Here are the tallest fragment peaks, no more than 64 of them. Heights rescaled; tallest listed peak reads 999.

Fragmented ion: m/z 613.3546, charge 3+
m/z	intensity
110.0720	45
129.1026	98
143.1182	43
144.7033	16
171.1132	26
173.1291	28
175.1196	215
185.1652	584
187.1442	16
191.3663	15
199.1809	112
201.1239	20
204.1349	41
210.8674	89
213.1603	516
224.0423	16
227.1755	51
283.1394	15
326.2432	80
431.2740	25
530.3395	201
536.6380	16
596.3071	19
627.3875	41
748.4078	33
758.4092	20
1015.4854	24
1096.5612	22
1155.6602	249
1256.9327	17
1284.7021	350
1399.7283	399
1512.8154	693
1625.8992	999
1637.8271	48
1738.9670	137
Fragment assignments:
175.1196  y1
185.1652  a2
199.1809  internal LI-28
213.1603  b2
227.1755  internal LI
326.2432  b3
431.2740  y4
530.3395  y5
1155.6602  y11
1284.7021  y12
1399.7283  y13
1512.8154  y14
1625.8992  y15
1738.9670  y16
Sequence: VLILDEPTRGVDVGAKR (confidence 0.99)
Formula: C80H140N24O25
Theoretical neutral mass: 1837.0421 Da
Matched intensity: 87%
Bond coverage: 9 of 16
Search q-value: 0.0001
Protein's organism: Bacillus subtilis
Order not fixed by the main ion series: P7-D12, G14-K16

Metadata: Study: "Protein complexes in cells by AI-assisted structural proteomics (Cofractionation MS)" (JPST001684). Origin (species): Bacillus subtilis subsp. subtilis str. 168. Recorded for this sample: strain: 168. The digest was prepared with trypsin. The instrument in this experiment was Q Exactive.